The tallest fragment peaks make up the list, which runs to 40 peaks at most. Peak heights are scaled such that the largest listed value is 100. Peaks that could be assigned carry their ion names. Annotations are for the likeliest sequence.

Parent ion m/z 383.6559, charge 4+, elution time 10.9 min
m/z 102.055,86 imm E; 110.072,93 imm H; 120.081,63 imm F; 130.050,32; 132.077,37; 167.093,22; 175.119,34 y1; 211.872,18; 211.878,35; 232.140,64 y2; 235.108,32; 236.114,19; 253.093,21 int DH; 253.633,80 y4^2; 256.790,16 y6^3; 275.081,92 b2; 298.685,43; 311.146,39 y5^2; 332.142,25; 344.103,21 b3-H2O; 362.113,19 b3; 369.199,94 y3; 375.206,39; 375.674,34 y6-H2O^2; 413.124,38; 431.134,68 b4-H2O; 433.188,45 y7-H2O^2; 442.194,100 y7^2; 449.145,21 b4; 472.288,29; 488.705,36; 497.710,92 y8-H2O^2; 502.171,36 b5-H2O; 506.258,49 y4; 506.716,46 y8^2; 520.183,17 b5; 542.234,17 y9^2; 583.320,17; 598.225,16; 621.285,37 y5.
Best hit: NC[+57.0215]SSAEDFDHHGR
Confidence: 0.99
Chemical formula: C60H86N22O24S
Theoretical neutral mass: 1530.5906 Da
Intensity explained: 75%
Order taken from the database: N1-C2

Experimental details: Sampled organism(s): Homo sapiens. Recorded for this sample: strain: U2OS; material: cells; method: Q Exactive HF. Proteins were subjected to digestion with trypsin. Fragmentation mode: HCD.